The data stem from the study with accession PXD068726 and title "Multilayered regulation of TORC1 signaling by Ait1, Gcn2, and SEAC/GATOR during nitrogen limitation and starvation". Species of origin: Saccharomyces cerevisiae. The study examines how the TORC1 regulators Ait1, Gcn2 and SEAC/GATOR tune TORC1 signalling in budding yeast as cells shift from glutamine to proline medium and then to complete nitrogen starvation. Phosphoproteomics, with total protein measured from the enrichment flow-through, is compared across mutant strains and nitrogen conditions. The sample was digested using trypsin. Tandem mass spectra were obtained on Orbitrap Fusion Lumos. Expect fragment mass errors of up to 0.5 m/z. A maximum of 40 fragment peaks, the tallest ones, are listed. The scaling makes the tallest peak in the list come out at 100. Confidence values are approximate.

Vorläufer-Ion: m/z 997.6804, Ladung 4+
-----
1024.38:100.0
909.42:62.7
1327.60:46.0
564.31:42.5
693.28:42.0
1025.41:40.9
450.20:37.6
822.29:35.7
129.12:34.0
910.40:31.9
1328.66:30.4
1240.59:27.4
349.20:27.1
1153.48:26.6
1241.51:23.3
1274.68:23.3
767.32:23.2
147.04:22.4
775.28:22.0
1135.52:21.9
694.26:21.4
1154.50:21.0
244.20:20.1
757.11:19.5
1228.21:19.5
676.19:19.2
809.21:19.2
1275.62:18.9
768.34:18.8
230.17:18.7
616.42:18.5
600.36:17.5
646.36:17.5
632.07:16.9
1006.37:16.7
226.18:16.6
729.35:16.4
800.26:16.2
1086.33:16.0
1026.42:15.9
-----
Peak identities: [(147.04, "y1+"), (349.20, "y3+"), (450.20, "y4+"), (564.31, "y5+"), (693.28, "y6+"), (822.29, "y7+"), (909.42, "y8+"), (1024.38, "y9+"), (1153.48, "y10+"), (1240.59, "y11+"), (1327.60, "y12+"), (1228.21, "y22++"), (646.36, "b6+"), (775.28, "b7+"), (767.32, "b14++"), (1274.68, "b23++"), (129.12, "y1-H2O+"), (244.20, "y2-H2O+"), (676.19, "y6-NH3+"), (1006.37, "y9-H2O+"), (1135.52, "y10-H2O+"), (694.26, "y6+ isotope"), (910.40, "y8+ isotope"), (1025.41, "y9+ isotope"), (1154.50, "y10+ isotope"), (1241.51, "y11+ isotope"), (1328.66, "y12+ isotope")]
Match: VSTKDDEQSNEDNATANNQKDENISSEN(deam)SEENTSDK (confidence 0.80); or VSTKDDEQSNEDNATANNQKDENISSENSEEN(deam)TSDK (confidence 0.10)
Too few site-determining ions to place the modification firmly.
From protein: Mitochondrial intermembrane space import and assembly protein 40 (MIA40, P36046) | Taxon: Saccharomyces cerevisiae